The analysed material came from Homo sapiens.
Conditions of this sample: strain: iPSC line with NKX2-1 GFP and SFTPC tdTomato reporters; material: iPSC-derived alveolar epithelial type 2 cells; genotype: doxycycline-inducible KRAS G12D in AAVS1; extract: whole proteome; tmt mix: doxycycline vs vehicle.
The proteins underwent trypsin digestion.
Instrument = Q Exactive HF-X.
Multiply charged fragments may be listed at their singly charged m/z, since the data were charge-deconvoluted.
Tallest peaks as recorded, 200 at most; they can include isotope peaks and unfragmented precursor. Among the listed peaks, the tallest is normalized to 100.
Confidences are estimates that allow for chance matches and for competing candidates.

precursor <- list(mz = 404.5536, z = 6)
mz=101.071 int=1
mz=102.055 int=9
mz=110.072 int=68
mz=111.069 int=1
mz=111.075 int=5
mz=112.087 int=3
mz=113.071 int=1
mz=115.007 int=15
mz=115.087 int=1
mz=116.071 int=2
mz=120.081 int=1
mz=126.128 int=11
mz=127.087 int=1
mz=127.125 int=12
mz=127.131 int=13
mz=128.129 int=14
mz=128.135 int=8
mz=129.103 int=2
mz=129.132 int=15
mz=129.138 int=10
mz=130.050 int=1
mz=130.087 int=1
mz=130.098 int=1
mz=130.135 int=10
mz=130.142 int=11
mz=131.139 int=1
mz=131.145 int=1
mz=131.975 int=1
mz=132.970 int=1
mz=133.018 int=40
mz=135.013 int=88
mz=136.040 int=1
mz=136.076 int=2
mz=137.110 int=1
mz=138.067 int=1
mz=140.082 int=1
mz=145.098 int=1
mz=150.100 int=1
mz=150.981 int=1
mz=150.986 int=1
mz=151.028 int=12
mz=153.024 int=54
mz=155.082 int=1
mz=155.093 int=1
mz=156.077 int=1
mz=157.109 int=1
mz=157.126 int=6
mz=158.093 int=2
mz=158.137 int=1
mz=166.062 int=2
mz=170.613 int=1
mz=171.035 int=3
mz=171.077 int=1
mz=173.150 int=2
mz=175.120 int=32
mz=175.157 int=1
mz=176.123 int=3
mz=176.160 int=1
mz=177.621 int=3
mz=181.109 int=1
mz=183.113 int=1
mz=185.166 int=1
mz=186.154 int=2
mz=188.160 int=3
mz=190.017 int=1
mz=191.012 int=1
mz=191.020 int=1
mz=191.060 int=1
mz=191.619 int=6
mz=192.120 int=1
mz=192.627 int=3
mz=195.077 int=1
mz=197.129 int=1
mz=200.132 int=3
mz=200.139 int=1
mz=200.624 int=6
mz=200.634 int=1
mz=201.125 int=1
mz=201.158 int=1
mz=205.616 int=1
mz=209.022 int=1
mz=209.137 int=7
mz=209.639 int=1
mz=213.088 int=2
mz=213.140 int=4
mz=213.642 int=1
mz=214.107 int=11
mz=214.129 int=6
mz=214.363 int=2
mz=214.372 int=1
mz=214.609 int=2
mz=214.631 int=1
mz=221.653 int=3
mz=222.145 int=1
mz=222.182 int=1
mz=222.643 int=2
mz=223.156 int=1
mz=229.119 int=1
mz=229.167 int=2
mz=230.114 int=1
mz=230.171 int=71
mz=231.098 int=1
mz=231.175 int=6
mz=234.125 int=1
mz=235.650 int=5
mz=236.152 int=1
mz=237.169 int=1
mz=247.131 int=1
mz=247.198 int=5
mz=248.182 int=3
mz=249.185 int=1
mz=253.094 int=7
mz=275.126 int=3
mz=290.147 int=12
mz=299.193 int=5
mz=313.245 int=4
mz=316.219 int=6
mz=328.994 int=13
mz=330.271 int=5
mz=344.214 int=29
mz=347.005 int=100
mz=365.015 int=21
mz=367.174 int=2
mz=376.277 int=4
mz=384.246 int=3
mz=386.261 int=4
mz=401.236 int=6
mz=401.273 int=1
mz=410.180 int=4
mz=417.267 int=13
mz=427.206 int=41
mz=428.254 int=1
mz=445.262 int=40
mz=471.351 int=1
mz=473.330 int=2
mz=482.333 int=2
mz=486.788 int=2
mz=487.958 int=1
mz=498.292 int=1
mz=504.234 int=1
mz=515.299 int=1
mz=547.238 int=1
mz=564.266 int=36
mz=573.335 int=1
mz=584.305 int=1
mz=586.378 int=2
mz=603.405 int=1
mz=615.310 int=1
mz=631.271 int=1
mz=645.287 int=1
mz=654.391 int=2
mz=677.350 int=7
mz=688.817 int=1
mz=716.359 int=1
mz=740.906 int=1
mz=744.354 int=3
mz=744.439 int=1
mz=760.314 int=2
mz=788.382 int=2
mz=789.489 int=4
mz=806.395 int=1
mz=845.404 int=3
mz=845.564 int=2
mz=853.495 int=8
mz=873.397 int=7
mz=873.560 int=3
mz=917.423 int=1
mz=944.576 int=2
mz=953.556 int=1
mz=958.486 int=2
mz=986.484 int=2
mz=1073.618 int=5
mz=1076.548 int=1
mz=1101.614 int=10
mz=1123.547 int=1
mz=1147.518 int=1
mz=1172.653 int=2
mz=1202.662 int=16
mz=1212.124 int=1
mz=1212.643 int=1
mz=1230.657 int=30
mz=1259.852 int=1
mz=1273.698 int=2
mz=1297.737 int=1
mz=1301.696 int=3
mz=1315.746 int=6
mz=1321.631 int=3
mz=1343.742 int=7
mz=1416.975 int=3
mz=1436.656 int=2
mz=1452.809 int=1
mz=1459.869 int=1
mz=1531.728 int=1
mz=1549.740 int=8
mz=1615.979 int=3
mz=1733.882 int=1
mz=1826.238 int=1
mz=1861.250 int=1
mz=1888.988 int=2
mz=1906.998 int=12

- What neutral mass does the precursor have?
  First m/z − 1.00728, then × 6: 2421.278 Da.

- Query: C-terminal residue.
  The residue is arginine (R).

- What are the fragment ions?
  y1 +R at 175.120; y2 +D at 290.147; y3 +H at 427.206; y3++ at 214.107; y4 +H at 564.266; y5 +L at 677.350; y6 +E at 806.395; y10 at 1321.631; y11 +D at 1436.656; y12 +L at 1549.740; y13 +K[TMT6plex] at 1906.998; b1 +[TMT6plex]-N at 344.214; b2 +T at 445.262; b4 +AK[TMT6plex] at 873.560; b9++ at 744.439; y1-H2O at 157.109; y1-NH3 at 158.093; y3-NH3 at 410.180; y4-NH3 at 547.238; y6-H2O at 788.382; y7-H2O at 917.423; y9-H2O at 1147.518; y12-H2O at 1531.728; y13-H2O at 1888.988; b3-H2O at 498.292; a1 at 316.219; a2 at 417.267; a4 at 845.564; internal-K[TMT6plex]LD at 586.378; imm(E) at 102.055; imm(H) at 110.072; imm(R-NH3) at 112.087; whole tag at 230.171; tag reporter at 126.128; tag reporter at 127.125; tag reporter at 127.131; tag reporter at 128.129; tag reporter at 128.135; tag reporter at 129.132; tag reporter at 129.138; tag reporter at 130.135; tag reporter at 130.142; tag reporter at 131.139; tag reporter at 131.145; imm(H) M+1 at 111.075; y1 M+1 at 176.123; whole tag M+1 at 231.175

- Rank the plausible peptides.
  [TMT6plex]-NTAK[TMT6plex]LDRETEELHHDR, probability 99%

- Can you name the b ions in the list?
  b1, b2, b4 and b9.

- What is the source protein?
  Endothelial differentiation-related factor 1 (EDF1, O60869), residues 57 to 72.

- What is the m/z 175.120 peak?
  Ion y1 is the peak at m/z 175.120: the last residue (R), charge 1+.

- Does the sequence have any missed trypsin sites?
  2, after K4 and R7.